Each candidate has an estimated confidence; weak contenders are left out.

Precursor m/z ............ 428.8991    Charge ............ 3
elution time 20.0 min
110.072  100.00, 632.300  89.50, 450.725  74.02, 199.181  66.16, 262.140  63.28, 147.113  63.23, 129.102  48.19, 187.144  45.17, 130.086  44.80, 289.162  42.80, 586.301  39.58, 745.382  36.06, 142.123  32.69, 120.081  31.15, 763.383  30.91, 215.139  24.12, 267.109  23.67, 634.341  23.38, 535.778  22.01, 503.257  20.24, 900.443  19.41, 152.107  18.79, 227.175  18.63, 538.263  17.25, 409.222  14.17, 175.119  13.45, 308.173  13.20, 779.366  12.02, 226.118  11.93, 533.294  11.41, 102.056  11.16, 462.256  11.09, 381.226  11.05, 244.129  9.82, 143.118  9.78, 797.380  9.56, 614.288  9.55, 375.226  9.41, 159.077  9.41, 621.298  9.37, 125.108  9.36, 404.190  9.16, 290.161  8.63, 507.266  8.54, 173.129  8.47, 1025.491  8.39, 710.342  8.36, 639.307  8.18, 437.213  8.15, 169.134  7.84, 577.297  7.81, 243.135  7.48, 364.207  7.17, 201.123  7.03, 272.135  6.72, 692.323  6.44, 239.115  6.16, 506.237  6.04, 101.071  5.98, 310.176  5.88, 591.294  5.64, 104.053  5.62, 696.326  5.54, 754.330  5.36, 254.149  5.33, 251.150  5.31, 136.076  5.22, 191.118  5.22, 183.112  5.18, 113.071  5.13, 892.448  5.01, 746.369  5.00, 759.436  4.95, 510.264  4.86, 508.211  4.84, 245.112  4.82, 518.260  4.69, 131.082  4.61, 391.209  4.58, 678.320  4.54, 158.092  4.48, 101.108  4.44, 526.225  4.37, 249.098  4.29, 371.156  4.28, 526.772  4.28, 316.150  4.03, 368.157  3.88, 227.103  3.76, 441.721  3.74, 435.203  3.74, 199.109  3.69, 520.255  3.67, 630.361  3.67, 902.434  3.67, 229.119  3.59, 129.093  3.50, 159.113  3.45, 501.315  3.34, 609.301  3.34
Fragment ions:
147.113 → y1
262.140 → y2
375.226 → y3
462.256 → y4
533.294 → y5
634.341 → y6
763.383 → y7
900.443 → y8
450.725 → y8^2
507.266 → y9^2
535.778 → y10^2
586.301 → y11^2
215.139 → b2
129.102 → y1-H2O
130.086 → y1-NH3
244.129 → y2-H2O
245.112 → y2-NH3
441.721 → y8-H2O^2
526.772 → y10-H2O^2
577.297 → y11-H2O^2
254.149 → b3-H2O
892.448 → b9-H2O
187.144 → a2
131.082 → int(TG-CO)
159.077 → int(TG)
173.129 → int(SI-CO)
183.112 → int(SI-H2O)
201.123 → int(SI)
229.119 → int(ID)
239.115 → int(HE-CO)
249.098 → int(HE-H2O)
251.150 → int(LH)
267.109 → int(HE)
308.173 → int(GLH)
316.150 → int(SID)
368.157 → int(HET)
409.222 → int(TGLH)
437.213 → int(GLHE)
101.108 → immonium K
102.056 → immonium E
110.072 → immonium H
Potential peptides: {"LTGLHETASIDK": "very strong, 99%"}
Modifications: none; Calculated monoisotopic mass: 1283.6721 Da; Mass error: +2.6 ppm; Share of listed intensity explained: 54%; Measured neutral mass: 1283.675 Da; Order taken from the database: none
Looks chimeric with: LLEVDNR (2+, m/z 429.74): y1 175.119, b2 227.175, y2 289.162, y3 404.190, y4 503.257, y5 632.300, y6 745.382

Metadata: Digestion: trypsin. The fragments were produced by HCD.